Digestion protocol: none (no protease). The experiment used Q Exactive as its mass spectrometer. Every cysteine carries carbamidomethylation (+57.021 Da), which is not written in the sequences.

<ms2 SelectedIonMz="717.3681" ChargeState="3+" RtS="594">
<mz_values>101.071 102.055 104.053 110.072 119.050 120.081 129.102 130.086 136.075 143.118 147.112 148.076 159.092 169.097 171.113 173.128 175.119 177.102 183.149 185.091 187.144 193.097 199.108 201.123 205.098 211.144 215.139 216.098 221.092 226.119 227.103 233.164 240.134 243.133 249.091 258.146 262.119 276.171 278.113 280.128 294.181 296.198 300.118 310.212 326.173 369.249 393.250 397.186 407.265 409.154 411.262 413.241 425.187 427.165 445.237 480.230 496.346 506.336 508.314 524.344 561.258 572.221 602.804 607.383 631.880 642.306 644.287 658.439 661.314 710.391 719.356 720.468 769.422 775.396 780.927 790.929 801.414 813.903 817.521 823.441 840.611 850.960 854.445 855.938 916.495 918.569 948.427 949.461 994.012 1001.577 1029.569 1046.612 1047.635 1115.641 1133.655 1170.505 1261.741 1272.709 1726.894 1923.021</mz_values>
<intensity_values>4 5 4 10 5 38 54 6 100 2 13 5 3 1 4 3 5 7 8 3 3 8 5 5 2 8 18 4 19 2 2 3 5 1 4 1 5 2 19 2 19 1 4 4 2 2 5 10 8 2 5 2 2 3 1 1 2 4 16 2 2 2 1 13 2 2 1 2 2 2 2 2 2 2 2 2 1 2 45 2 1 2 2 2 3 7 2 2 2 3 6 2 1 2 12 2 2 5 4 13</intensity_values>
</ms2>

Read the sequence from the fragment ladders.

The precursor ion (m/z 717.3681, charge 3+) has a neutral mass of 2149.082 Da.

y series, C-terminal end first, starting from the mass of water plus a proton (19.018):
y1 147.112: +128.094 = K
y2 294.181: +147.069 = F
y3 407.265: +113.084 = L/I
y4 508.314: +101.049 = T
y5 607.383: +99.069 = V
y6 720.468: +113.085 = L/I
y7 817.521: +97.053 = P
y8 918.569: +101.048 = T
y9 1046.612: +128.043 = Q
y10 1133.655: +87.043 = S
y11 1261.741: +128.086 = K
Interval from the last y ion to the full peptide (MH+): 888.35 = an unresolved gap

The b ladder begins at 1.007 (a proton) and is read from the N-terminus:
b2 221.092: +220.085 = a gap that fits G + Y (order open)
b3 278.113: +57.021 = G
b4 425.187: +147.074 = F
b5 572.221: +147.034 = M(+15.99)

Joining the ladders at b 572.221 and y 1261.741: 317.14 = a gap that fits M + W (order open)

Together the steps give [220.085]GFM[Oxidation][317.14]KSQTPLVTLFK, with each open stretch written as its mass. Leu and Ile weigh the same, so both are written L.

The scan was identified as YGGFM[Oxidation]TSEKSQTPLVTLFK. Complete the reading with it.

YG accounts for the 220.085 gap (calc. 220.085).
TSE accounts for the 317.14 gap (calc. 317.122).
Peptide mass: 2149.077 Da (calculated).

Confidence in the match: high, 99%
Fragment assignments: immonium Q (101.071), immonium E (102.055), immonium M (104.053), immonium F (120.081), y1-H2O (129.102), y1-NH3 (130.086), immonium Y (136.075), y1 (147.112), internal-TP-CO (171.113), internal-VT-CO (173.128), internal-GF-CO (177.102), internal-PL-CO (183.149), internal-TL-CO (187.144), a2 (193.097), internal-TP (199.108), internal-VT (201.123), internal-GF (205.098), internal-PL (211.144), internal-TL (215.139), internal-SQ (216.098), b2 (221.092), internal-EK-H2O (240.134), internal-M[Oxidation]T (249.091), internal-EK (258.146), internal-GGF (262.119), y2-H2O (276.171), b3 (278.113), y2 (294.181), internal-PLV (310.212), a4 (397.186), y3 (407.265), internal-GGFM[Oxidation] (409.154), internal-TPLV (411.262), b4 (425.187), y4 (508.314), internal-PLVTL (524.344), b5 (572.221), y5 (607.383), y6 (720.468), y14-H2O 2+ (780.927), y7 (817.521), y15-H2O 2+ (854.445), y8 (918.569), y18 2+ (994.012), y9 (1046.612), y10-H2O (1115.641), y10 (1133.655), y11 (1261.741), y18-CH4SO (1923.021)